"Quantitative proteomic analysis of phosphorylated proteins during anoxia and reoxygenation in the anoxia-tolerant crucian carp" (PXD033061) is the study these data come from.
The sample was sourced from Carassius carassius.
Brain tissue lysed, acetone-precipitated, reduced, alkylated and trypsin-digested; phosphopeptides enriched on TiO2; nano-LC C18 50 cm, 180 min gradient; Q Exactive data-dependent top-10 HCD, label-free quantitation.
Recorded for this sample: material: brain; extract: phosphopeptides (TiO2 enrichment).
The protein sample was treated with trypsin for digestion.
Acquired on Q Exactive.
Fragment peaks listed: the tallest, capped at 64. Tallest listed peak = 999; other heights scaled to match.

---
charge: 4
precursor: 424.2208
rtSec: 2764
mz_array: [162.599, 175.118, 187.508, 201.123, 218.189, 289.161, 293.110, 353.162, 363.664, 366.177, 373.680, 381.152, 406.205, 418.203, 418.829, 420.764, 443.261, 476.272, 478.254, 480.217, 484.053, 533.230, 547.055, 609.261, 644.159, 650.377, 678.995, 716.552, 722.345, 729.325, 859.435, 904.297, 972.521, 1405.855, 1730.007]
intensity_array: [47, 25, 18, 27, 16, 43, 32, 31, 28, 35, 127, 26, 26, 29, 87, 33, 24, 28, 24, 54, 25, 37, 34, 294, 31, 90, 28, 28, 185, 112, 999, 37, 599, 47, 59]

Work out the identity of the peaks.
175.12 y1 +R | 289.16 y2 +N | 418.20 y3 +E | 533.23 y4 +D | 373.68 y6++ +GR | 859.44 y7 +L | 972.52 y8 +I | 366.18 b3 +DLH | 480.22 b4 +N | 609.26 b5 +E | 722.35 b6 +L | 729.33 y6-NH3 | 478.25 y8-NH3++ | 353.16 b6-NH3++ | 201.12 a2 | 381.15 int HNE

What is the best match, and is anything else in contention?
1. DLHNELILGRDENR - 99%

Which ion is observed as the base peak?
The peak at m/z 859.435 belongs to y7, i.e. the last 7 residues (LGRDENR), charge 1+.

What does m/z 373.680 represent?
The ion observed at m/z 373.680 is y6++. It represents the last 6 residues (GRDENR), charge 2+.

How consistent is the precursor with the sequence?
Against the calculated m/z of 424.2209, the error is -0.1 ppm.